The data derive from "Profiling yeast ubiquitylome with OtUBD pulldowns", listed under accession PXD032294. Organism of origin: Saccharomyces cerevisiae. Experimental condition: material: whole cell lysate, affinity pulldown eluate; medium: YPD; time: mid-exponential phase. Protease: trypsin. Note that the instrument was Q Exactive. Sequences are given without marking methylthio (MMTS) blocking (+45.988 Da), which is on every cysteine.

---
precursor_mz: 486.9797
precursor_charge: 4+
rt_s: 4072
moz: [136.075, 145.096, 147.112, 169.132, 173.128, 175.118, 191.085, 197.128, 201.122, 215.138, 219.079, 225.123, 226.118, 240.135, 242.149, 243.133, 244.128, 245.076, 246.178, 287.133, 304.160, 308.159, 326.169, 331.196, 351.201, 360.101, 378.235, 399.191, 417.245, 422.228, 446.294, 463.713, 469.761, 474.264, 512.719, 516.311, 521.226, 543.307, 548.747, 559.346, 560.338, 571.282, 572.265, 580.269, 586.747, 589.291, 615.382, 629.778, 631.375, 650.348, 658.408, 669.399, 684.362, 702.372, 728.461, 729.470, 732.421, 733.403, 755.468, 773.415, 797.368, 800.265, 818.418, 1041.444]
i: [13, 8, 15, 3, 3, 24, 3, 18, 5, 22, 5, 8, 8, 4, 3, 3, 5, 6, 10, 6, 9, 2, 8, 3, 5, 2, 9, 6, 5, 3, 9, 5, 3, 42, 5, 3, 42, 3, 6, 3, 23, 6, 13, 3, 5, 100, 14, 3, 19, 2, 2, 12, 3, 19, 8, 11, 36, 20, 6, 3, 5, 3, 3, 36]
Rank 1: KIHDTSDEDMAIN(deam)GLER
Est. probability: 99%
Chemical formula: C79H129N23O32S
Mass error: +0.1 ppm
Explained intensity: 53%
Backbone bonds with an ion: 10 of 16
Order not shown by the fragments: K1-D7
Matched peaks: 175.118 is y1, 215.138 is internal LE-CO, 225.123 is internal LE-H2O, 243.133 is internal LE, 245.076 is internal DE, 287.133 is y2-NH3, 304.160 is y2, 360.101 is internal DED, 399.191 is b7++, 417.245 is y3, 463.713 is b8++, 474.264 is y4, 521.226 is b9++, 571.282 is y5-H2O, 572.265 is y5-NH3, 586.747 is b10++, 589.291 is y5, 684.362 is y6-H2O, 702.372 is y6, 773.415 is y7, 797.368 is b7, 1041.444 is b9